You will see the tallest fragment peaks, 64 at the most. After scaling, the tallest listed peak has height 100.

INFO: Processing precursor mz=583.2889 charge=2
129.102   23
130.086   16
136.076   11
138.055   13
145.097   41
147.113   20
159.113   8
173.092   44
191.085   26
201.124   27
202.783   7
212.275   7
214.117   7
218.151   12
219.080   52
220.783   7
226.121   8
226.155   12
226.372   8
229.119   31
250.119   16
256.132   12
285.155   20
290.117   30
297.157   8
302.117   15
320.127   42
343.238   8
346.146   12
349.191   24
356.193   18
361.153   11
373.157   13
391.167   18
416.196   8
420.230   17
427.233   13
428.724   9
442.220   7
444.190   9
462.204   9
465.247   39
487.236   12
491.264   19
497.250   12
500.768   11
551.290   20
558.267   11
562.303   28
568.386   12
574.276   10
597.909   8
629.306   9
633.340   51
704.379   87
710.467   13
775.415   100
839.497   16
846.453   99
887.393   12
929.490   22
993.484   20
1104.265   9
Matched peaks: 129.102 = y1-H2O, 130.086 = y1-NH3, 145.097 = a2, 147.113 = y1, 173.092 = b2, 191.085 = AM[+15.9949]-CO internal, 201.124 = y2-NH3, 214.117 = AAA internal, 218.151 = y2, 219.080 = AM[+15.9949] internal, 256.132 = b3-CH4SO, 285.155 = AAAA internal, 290.117 = AM[+15.9949]A internal, 302.117 = b3-H2O, 320.127 = b3, 349.191 = y3, 361.153 = AM[+15.9949]AA internal, 373.157 = b4-H2O, 391.167 = b4, 420.230 = y4, 444.190 = b5-H2O, 462.204 = b5, 465.247 = y11-CH4SO++, 491.264 = y5, 497.250 = y11++, 551.290 = prec-CH4SO++, 562.303 = y6, 633.340 = y7, 704.379 = y8, 775.415 = y9, 846.453 = y10, 929.490 = y11-CH4SO, 993.484 = y11
Peptide call: TAM[+15.9949]AAAAAAAMAK, probability 0.99
Calculated mass: 1164.5631 Da
Mass error: +0.1 ppm
Share of listed intensity explained: 75%
Protein match: UPAR/Ly6 domain-containing protein (RvY_17108-1, A0A1D1W1V6)
Observed mass: 1164.563 Da
Residues whose order the peaks leave open: T1-A2

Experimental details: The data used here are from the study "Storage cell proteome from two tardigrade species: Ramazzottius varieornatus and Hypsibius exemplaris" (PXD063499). Organisms in this study: Ramazzottius varieornatus and Hypsibius exemplaris. Experimental condition: material: storage cells; treatment: starved 48 h. Digestion: trypsin. The mass spectrometer used was Orbitrap Exploris 480, with HCD as the fragmentation method.